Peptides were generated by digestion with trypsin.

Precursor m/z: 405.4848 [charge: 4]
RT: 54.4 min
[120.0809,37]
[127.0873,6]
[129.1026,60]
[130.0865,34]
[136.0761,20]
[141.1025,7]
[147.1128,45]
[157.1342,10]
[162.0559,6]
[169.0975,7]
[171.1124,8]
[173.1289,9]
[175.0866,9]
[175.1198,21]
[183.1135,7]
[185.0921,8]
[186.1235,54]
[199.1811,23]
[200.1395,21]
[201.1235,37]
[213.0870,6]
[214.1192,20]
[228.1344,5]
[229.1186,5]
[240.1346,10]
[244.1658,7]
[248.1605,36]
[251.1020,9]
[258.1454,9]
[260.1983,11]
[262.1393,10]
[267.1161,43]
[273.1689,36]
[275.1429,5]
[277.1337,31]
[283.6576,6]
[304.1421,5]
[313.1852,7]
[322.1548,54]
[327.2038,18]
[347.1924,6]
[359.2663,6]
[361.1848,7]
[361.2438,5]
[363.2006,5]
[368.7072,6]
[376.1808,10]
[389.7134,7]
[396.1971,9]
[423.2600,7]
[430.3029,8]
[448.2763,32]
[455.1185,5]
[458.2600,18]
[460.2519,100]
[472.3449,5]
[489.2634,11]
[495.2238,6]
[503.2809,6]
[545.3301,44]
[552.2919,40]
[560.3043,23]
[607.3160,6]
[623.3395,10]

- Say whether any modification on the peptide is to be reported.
  The answer is no.

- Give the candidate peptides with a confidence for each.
  1. NVLIQKSYGAPSITK [high]

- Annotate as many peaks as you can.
  y1	147.1128
y2	248.1605
y3	361.2438
y4	448.2763
y5	545.3301
y5^2	273.1689
b2	214.1192
b3	327.2038
y1-H2O	129.1026
y1-NH3	130.0865
b4-NH3	423.2600
a2	186.1235
imm. Y	136.0761

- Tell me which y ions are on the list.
  y1, y2, y3, y4 and y5.